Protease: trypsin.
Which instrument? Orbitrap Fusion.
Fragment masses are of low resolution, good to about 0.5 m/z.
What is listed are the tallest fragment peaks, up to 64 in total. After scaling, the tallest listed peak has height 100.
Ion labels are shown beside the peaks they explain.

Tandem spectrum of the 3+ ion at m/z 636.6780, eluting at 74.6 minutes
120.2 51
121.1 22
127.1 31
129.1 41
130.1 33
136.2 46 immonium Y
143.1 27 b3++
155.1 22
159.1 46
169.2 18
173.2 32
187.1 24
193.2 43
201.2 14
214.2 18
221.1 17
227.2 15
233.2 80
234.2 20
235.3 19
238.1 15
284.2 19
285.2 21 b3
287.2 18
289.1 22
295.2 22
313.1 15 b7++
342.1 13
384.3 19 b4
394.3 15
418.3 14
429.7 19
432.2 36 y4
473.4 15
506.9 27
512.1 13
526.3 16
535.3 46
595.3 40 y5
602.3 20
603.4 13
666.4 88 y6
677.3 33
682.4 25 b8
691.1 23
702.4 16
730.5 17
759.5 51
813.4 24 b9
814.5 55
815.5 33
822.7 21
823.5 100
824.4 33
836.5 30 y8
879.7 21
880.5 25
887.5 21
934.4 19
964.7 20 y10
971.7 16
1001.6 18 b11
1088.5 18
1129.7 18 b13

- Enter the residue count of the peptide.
  Residues: 20.

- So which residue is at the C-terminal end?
  Residue: arginine (R).

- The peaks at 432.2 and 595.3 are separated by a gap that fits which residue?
  The gap is 163.1, which matches tyrosine (Y), residue mass 163.1.

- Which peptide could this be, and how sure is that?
  KVGVLGAGMMGAGIAYVSAR
Estimated confidence: secure, 99%
Other contenders: none in contention

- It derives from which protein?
  3-hydroxyacyl-CoA dehydrogenase (MSMEG_5720, A0R465), residues 327 to 346.

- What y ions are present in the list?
  y4, y5, y6, y8 and y10.